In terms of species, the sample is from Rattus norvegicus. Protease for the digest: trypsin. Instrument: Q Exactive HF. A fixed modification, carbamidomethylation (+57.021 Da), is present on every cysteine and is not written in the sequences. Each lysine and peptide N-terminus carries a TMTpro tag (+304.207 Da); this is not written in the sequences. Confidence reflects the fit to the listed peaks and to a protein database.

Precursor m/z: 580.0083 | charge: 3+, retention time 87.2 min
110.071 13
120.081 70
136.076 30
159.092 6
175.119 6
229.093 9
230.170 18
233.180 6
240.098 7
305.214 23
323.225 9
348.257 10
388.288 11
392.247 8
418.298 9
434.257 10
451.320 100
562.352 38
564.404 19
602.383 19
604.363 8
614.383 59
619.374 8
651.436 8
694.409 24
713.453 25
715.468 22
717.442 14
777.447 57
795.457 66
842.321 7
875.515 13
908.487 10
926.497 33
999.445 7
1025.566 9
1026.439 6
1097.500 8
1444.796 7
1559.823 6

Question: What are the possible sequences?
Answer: {"EFITMVVYK": "99%"}

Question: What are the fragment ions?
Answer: immonium F at 120.081, immonium Y at 136.076, tag ion at 305.214, b(1)+ at 434.257, y(1)+ at 451.320, y(2)+ at 614.383, b(3)+ at 694.409, y(3)+ at 713.453, b(4)-H2O+ at 777.447, b(4)+ at 795.457, b(5)-H2O+ at 908.487, b(5)+ at 926.497, b(6)+ at 1025.566

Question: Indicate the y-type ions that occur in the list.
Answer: y1, y2 and y3.

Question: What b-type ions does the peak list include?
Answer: b1, b3, b4, b5 and b6.

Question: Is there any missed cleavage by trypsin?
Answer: There are none.

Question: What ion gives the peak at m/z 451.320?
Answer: The peak at m/z 451.320 comes from y(1)+, that is, the last residue (K), charge 1+.